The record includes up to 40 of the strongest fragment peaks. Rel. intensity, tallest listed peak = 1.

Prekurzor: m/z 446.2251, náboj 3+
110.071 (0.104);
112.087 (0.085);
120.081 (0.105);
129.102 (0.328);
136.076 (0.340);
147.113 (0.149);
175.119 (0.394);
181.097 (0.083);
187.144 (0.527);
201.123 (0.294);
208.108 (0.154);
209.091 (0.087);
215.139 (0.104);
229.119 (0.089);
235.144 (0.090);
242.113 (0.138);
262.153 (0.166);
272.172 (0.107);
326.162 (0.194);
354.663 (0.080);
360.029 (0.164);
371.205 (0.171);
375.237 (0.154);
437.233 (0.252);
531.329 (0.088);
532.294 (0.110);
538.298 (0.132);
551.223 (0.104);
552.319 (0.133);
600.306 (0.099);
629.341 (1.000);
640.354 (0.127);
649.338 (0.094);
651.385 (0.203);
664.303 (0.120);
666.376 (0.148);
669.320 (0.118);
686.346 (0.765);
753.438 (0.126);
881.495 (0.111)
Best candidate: RVDTVDPPYPR + a sodium ion in place of a proton (+21.982 Da) (site open)
Confidence: good
Alternatives: -
Organism: Homo sapiens | Precursor neutral mass: 1335.653 Da
Peak identities: 112.087 [R-17 immonium], 120.081 [b2-17^2], 136.076 [Y immonium], 175.119 [y1], 272.172 [y2], 354.663 [b6^2], 371.205 [b3], 532.294 [y4], 629.341 [y5]

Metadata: The material is from Homo sapiens. Sample conditions: material: integrin adhesion complexes from keratinocytes; time: 72 h culture; extract: DTBP-crosslinked integrin adhesion complex isolation, in-gel trypsin digestion. Digestion enzyme: trypsin. Measurements were performed with Q Exactive HF as the instrument.